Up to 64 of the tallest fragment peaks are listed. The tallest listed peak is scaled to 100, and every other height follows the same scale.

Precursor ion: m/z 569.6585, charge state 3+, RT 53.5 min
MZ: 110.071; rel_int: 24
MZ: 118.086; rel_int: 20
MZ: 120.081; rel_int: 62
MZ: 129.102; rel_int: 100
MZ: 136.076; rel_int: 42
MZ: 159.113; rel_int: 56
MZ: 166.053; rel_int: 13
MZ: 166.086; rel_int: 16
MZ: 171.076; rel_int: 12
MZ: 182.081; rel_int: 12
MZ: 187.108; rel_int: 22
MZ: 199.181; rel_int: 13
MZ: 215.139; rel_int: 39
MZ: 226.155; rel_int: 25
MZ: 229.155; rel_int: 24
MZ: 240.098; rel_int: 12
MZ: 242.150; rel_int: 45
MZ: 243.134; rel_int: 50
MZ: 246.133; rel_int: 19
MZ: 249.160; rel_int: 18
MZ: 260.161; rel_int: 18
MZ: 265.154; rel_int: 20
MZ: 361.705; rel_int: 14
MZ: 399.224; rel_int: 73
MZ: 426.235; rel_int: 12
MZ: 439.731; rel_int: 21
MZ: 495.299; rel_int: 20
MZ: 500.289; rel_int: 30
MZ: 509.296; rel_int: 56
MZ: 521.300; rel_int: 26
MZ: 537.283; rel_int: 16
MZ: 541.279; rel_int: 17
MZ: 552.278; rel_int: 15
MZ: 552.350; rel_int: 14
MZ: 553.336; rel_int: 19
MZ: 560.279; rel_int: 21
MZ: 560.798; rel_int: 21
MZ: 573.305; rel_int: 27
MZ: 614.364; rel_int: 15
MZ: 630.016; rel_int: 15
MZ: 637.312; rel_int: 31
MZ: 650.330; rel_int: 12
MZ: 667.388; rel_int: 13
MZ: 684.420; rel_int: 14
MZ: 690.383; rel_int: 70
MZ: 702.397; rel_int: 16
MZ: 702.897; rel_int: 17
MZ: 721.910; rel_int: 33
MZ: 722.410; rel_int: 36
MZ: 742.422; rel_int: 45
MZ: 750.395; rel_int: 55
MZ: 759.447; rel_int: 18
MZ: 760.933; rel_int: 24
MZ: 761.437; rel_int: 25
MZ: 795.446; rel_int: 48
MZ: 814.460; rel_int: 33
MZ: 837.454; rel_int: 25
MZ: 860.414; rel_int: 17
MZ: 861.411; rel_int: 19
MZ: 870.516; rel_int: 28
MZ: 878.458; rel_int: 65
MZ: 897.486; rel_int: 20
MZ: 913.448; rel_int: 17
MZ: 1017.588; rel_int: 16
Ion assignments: y1 (118.086), imm. F (120.081), a2 (159.113), b2 (187.108), y2 (265.154), int. PKAE (426.235), b9-H2O++ (500.289), b9++ (509.296), int. PKAEF (573.305), b6 (614.364), y6 (690.383), b13++ (721.910), b13++ isotope (722.410), b7 (742.422), y13++ (760.933), y13++ isotope (761.437), b14++ (795.446), y7 (837.454), b8 (870.516), b9 (1017.588)
Hits: {"SVARLSQKFPKAEFV": "99%"}
Calculated monoisotopic mass: 1705.9515 Da | Share of listed intensity explained: 37% | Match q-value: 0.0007 | Measured neutral mass: 1705.954 Da

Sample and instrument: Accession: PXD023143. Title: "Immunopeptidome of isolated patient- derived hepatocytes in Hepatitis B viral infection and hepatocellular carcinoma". The sample was obtained from Homo sapiens. Sample conditions: extract: HLA-I bound peptides (immunoprecipitation). Data were acquired on peptides that had not been treated with a protease. Peptides were fragmented with HCD and the spectra were recorded on Orbitrap Fusion Lumos.